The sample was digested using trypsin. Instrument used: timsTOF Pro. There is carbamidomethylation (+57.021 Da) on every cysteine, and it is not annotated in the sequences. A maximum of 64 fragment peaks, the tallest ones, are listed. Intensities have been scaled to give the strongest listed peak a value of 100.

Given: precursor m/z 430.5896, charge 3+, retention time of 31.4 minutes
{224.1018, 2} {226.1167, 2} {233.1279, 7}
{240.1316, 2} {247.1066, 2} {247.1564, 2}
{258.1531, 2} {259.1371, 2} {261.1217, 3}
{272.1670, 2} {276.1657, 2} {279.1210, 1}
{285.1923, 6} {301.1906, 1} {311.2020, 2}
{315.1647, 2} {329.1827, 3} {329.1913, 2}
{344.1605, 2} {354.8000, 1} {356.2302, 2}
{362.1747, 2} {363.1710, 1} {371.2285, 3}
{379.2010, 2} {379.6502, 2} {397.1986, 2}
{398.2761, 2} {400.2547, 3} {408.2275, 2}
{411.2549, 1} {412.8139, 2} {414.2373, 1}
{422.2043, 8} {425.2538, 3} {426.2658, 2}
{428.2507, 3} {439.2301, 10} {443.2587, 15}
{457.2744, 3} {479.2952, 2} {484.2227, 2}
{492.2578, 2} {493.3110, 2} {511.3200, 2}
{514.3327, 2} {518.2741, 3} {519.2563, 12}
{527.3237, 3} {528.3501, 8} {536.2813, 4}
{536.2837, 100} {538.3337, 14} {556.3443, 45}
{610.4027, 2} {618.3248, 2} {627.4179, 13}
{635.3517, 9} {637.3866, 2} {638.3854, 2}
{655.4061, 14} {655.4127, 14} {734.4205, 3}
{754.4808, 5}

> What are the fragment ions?
276.17 [y2 +TR], 439.23 [y3 +Y], 536.28 [y4 +P], 635.35 [y5 +V], 734.42 [y6 +V], 285.19 [b3 +KGV], 443.26 [b5 +SA], 556.34 [b6 +L], 655.41 [b7 +V], 754.48 [b8 +V], 426.27 [b9 2+ +P], 258.15 [y2-H2O], 259.14 [y2-NH3], 422.20 [y3-NH3], 518.27 [y4-H2O], 519.26 [y4-NH3], 618.32 [y5-NH3], 425.25 [b5-H2O], 538.33 [b6-H2O], 638.39 [b7-NH3], 528.35 [a6], 627.42 [a7], 233.13 [int. PY-CO], 261.12 [int. PY], 315.16 [int. GVSA], 371.23 [int. VSAL]

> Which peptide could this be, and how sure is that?
1. KGVSALVVPYTR	99%

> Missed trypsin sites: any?
No cut occurred after K1, so the count is 1.